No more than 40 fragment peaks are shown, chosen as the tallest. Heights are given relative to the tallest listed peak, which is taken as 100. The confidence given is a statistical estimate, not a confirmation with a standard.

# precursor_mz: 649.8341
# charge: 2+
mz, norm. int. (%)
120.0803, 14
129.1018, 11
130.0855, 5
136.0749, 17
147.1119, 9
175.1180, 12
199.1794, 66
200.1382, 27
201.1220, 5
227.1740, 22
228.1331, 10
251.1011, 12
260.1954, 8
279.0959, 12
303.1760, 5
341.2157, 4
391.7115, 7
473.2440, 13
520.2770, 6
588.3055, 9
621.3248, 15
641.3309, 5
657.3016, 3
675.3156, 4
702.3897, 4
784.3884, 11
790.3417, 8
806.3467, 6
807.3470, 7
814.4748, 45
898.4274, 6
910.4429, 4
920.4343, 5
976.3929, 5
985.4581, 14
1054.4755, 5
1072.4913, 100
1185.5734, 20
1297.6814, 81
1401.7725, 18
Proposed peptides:
  ILSSNYTMELK 99%
Modifications: none | Calculated monoisotopic mass: 1297.6588 Da | Mass error: -4.0 ppm | Share of listed intensity explained: 50% | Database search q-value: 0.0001 | Precursor neutral mass: 1297.654 Da
Identified fragments:
ion	m/z
y1-18	129.1018
y1-17	130.0855
Imm-Y	136.0749
y1	147.1119
a2	199.1794
internal LS	201.1220
b2	227.1740
y2	260.1954
y4	520.2770
y5	621.3248
y6	784.3884
y7	898.4274
y8	985.4581
y9-18	1054.4755
y9	1072.4913
y10	1185.5734

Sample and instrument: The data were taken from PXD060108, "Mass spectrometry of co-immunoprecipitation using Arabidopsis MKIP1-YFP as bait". Sample organism: Arabidopsis thaliana. Sample details: strain: Col-0; extract: anti-YFP co-immunoprecipitate. Digestion of the proteins employed trypsin. The experiment used Q Exactive as its mass spectrometer. The peak lists were processed by MaxQuant, which moves fragments of known charge to their 1+ m/z.